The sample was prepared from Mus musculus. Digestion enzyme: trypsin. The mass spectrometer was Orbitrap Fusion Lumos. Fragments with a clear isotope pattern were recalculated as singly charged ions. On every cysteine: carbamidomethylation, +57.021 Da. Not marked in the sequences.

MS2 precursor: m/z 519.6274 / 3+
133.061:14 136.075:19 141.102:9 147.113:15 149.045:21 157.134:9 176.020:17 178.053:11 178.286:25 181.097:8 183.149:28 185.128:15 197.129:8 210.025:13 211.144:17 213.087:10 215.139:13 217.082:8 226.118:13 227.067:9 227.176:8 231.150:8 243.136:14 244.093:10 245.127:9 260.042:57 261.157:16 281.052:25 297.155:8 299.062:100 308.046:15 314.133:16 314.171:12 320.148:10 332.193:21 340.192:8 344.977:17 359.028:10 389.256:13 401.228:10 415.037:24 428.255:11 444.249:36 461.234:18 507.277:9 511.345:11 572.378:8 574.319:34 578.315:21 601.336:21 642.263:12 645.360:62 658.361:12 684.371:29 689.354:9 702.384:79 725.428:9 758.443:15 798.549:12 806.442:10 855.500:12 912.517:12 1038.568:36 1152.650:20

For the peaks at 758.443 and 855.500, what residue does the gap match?
Difference 97.057, in line with proline (P) (residue mass 97.053).

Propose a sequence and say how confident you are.
KLFPDTPLALEANK
Est. probability: 99%

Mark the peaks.
147.113 is y1; 261.157 is y2; 314.133 is int PDT; 314.171 is y6-H2O^2; 332.193 is y3; 389.256 is b3; 428.255 is y8^2; 461.234 is y4; 574.319 is y5; 601.336 is b5; 645.360 is y6; 658.361 is y12^2; 684.371 is b6-H2O; 702.384 is b6; 758.443 is y7; 855.500 is y8; 912.517 is b8

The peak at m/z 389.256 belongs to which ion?
m/z 389.256 represents b3, namely the first 3 residues (KLF), charge 1+.

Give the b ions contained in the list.
b3, b5, b6 and b8.

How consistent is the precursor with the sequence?
By calculation the m/z is 519.6276, which means an error of -0.4 ppm.